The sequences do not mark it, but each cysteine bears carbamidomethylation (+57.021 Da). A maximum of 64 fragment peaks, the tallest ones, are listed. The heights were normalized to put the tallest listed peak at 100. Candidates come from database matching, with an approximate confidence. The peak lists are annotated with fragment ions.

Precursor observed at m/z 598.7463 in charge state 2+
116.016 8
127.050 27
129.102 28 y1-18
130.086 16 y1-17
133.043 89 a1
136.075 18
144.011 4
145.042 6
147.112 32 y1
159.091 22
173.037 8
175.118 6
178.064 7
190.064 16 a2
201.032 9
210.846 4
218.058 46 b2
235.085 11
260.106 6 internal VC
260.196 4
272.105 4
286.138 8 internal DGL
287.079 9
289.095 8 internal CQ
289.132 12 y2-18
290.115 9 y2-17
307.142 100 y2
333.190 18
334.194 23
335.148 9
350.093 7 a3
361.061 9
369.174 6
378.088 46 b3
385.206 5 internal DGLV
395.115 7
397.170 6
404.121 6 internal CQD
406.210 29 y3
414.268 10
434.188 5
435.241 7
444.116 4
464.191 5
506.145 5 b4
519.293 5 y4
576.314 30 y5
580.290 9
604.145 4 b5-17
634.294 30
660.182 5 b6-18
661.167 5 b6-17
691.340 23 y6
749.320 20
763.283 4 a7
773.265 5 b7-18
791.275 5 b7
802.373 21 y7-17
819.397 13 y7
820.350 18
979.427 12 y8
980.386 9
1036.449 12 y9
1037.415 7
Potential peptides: {"CGCQDGLVCK": "99%"}
Modifications: only the fixed ones
Calculated mass: 1195.4784 Da
Matched intensity: 64%
Bonds covered: 9 of 9
Source protein: Uncharacterized protein LOC116303311 (LOC116303311, A0A6P8INS9)
Order not fixed by the main ion series: none

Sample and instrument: Organism: Actinia fragacea. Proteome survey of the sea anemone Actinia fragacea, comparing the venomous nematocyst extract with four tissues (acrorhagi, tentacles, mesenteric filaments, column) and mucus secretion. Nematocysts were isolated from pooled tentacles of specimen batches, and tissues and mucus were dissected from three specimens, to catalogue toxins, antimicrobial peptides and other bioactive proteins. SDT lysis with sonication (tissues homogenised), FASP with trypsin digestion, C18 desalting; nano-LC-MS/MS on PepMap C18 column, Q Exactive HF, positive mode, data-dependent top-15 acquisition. Recorded for this sample: extract: SDT buffer protein extract, trypsin digest. Proteins were subjected to digestion with trypsin. For these measurements the instrument was Q Exactive HF.